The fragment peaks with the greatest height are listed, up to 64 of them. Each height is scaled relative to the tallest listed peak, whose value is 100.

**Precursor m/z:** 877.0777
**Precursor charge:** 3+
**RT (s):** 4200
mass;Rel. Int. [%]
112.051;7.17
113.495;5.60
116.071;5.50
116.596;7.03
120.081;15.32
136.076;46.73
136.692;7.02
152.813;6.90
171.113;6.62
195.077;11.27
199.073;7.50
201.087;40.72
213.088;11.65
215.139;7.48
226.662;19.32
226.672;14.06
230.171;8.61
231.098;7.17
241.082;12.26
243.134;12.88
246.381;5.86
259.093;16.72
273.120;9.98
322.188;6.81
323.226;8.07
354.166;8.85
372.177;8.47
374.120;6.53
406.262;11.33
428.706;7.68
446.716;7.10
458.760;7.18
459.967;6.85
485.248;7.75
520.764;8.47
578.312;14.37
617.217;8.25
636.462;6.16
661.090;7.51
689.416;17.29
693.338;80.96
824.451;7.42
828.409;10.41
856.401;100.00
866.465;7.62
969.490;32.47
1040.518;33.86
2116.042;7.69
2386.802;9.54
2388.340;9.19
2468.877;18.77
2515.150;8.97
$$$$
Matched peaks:
  136.076 immonium Y
  171.113 internal IG
  201.087 y2-H2O
  215.139 internal EL-CO
  231.098 internal EE-CO
  241.082 internal EE-H2O
  243.134 internal EL
  259.093 internal EE
  273.120 internal GSQ
  354.166 internal EEL-H2O
  372.177 internal EEL
  374.120 internal DEE
  406.262 b1
  578.312 b3
  693.338 b4
  828.409 y8-H2O
  856.401 b5
  969.490 b6
  1040.518 b7
Best candidate: (tmtpro)-TGDDYIAIGADEEELGSQIEEA 0.90
PTMs: a TMTpro tag on the N-terminus; Elemental formula: C105[13C]7H174N24[15N]2O46; Theoretical neutral mass: 2628.2251 Da; Error: -5.3 ppm; Source protein: Transcription elongation factor A protein 1 (TCEA1, P23193); Protein positions: 154-175; Organism: Homo sapiens; Measured neutral mass: 2628.211 Da; Stretches of unproven order: G2-D3, I8-A22

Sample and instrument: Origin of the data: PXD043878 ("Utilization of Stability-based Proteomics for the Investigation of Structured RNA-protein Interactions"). Taxonomy: Homo sapiens. The sample: strain: LNCaP; material: nuclear lysate. Digestion was done with trypsin. The mass spectrometer used was Orbitrap Exploris 480, with HCD as the fragmentation method.